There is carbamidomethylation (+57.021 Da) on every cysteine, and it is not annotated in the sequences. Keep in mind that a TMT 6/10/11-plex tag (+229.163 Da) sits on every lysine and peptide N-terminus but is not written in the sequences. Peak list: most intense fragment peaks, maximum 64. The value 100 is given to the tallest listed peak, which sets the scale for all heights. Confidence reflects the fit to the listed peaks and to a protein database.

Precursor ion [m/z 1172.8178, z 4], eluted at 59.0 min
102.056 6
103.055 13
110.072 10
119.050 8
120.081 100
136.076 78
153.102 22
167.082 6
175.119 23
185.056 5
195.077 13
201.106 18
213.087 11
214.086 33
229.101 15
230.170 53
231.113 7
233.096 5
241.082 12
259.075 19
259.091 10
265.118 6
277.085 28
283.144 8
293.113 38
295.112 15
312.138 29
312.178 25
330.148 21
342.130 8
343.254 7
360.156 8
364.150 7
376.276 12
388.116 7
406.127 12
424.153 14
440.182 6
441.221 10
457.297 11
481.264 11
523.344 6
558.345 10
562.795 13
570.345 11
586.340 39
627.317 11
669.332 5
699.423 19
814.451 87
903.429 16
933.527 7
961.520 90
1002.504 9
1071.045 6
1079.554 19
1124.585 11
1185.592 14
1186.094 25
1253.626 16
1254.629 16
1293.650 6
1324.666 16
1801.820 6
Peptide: LNEIDFYEAFMEEPM[+15.9949]TIPDKPNSEEEIVSFVEEHR
Probability correct: 55%
Alternative assignments: LNEIDFYEAFM[+15.9949]EEPMTIPDKPNSEEEIVSFVEEHR (45%)
The peaks do not settle the modification site.
From protein: Calsequestrin-1 (Casq1, O09165) | Taxon: Mus musculus
Peak annotations for the leading candidate: 102.056: imm E, 110.072: imm H, 120.081: imm F, 136.076: imm Y, 175.119: y1+, 213.087: int(PD), 230.170: cleaved tag, 241.082: int(EE-H2O), 259.091: int(EE), 265.118: int(YE-CO), 293.113: int(YE), 312.178: y2+, 343.254: b1+, 364.150: int(YEA), 440.182: int(FYE), 441.221: y3+, 457.297: b2+, 558.345: a3+, 570.345: int(PDK), 586.340: b3+, 669.332: y5+, 699.423: b4+, 814.451: b5+, 903.429: y7+, 933.527: a6+, 961.520: b6+, 1002.504: y8+, 1071.045: y16-NH3++, 1079.554: y16++, 1124.585: b7+, 1185.592: y18++, 1186.094: y18++ M+1, 1253.626: b8+, 1254.629: b8+ M+1, 1324.666: b9+

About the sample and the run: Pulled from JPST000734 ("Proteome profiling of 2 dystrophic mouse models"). The specimen is from Mus musculus. Proteome profiling of tibialis anterior muscle from wild-type C57BL/6 mice and two dystrophin-deficient Duchenne muscular dystrophy models (mdx and mdx52) at three ages, with three mice per group. Each age was analysed as one TMT10 set containing all three genotypes, then fractionated by peptide isoelectric focusing. The sample: strain: C57BL/6 background; material: tibialis anterior muscle; health: mixed: healthy and Duchenne muscular dystrophy models; time: 80 weeks of age; multiplexed genotypes: wild type, mdx, mdx52 (3 mice each); fraction: IEF fraction 18. Protein cleavage by trypsin. Fragmentation: HCD; instrument: Q Exactive.